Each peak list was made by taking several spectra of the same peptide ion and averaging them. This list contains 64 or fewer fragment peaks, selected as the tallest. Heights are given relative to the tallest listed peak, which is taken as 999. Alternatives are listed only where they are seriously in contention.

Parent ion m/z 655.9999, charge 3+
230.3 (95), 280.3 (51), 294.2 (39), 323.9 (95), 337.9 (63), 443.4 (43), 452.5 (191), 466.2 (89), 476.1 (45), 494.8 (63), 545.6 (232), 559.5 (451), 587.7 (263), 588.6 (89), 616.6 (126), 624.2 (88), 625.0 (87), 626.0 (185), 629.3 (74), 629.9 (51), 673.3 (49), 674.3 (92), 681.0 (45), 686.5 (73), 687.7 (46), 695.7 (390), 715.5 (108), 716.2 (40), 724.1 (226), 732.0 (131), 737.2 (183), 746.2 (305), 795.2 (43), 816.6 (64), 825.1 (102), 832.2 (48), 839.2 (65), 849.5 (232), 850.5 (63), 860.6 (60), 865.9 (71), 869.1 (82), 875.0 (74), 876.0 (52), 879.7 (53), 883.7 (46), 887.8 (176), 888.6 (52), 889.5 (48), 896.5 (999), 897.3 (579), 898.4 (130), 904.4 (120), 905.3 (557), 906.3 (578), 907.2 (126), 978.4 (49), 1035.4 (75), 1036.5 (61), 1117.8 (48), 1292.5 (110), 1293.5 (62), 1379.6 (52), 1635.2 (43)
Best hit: (+229.16)-K(+229.16)SPC(+57.02)GEGTNTWDR (confidence 99%)
Molecular formula: C77[13C]8H134N22[15N]2O27S
Theoretical neutral mass: 1964.9780 Da
Bond coverage: 9 of 12
Protein match: Small ribosomal subunit protein uS10 (RPS20, Q08068)
Protein positions: 35-47
Residues whose order the peaks leave open: P3-C4, G7-N9
Ion assignments: 294.2 [b1(2+)]; 337.9 [b2(2+)]; 466.2 [b4(2+)]; 476.1 [y3]; 494.8 [b5(2+)]; 559.5 [a1 or b6(2+)]; 587.7 [b7(2+) or b1]; 673.3 [y5-H2O]; 674.3 [y5-NH3 or b2]; 686.5 [b9-H2O(2+)]; 695.7 [b9(2+)]; 737.2 [b10-H2O(2+)]; 746.2 [b10(2+)]; 839.2 [b11(2+)]; 849.5 [y7]; 850.5 [y7 isotope]; 887.8 [b12-H2O(2+)]; 896.5 [b12(2+)]; 978.4 [y8]; 1035.4 [y9]; 1036.5 [y9 isotope]; 1117.8 [b6]; 1292.5 [y11]; 1293.5 [y11 isotope]; 1379.6 [y12]

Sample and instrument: Organism: Zea mays. Peptide fragmentation: CID. The fragment scans are low resolution (about ±0.5 m/z).